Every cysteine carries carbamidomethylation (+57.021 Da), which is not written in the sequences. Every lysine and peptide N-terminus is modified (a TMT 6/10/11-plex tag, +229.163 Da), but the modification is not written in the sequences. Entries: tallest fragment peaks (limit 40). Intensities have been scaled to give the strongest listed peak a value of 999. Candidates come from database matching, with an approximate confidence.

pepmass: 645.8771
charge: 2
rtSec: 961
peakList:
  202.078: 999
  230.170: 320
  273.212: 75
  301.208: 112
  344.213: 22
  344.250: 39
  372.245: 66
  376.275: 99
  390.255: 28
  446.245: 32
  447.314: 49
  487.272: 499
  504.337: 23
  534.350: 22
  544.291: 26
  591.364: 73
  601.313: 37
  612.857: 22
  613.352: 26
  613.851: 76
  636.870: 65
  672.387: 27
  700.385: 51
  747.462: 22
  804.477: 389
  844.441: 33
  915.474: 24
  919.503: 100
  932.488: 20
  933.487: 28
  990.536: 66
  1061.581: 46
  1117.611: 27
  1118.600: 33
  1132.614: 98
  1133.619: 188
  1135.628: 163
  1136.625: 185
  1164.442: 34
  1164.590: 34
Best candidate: AAN[+0.9840]GGVGSAK
Assignment confidence: 0.99
Next best: none
Modified residues: deamidation on N3
Molecular formula: C49[13C]8H97N13[15N]2O18
Monoisotopic mass: 1289.7345 Da
Precursor error: +4.0 ppm
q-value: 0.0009
Precursor neutral mass: 1289.740 Da
Residues the ladder does not order: none
Labelled peaks: 376.275 -> y1 | 447.314 -> y2 | 534.350 -> y3 | 591.364 -> y4 | 747.462 -> y6 | 804.477 -> y7 | 919.503 -> y8 | 990.536 -> y9 | 301.208 -> b1 | 372.245 -> b2 | 487.272 -> b3 | 544.291 -> b4 | 601.313 -> b5 | 700.385 -> b6 | 844.441 -> b8 | 915.474 -> b9 | 273.212 -> a1 | 344.250 -> a2 | 672.387 -> a6 | 636.870 -> parent-H2O 2+ | 230.170 -> intact tag

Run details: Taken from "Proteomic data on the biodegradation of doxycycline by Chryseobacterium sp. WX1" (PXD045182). Derived from Chryseobacterium sp. P567. Experimental condition: strain: WX1; material: cells; time: 24 h; medium: doxycycline degradation medium. The enzyme used for digestion was trypsin. Data were collected with HCD fragmentation on Orbitrap Exploris 480.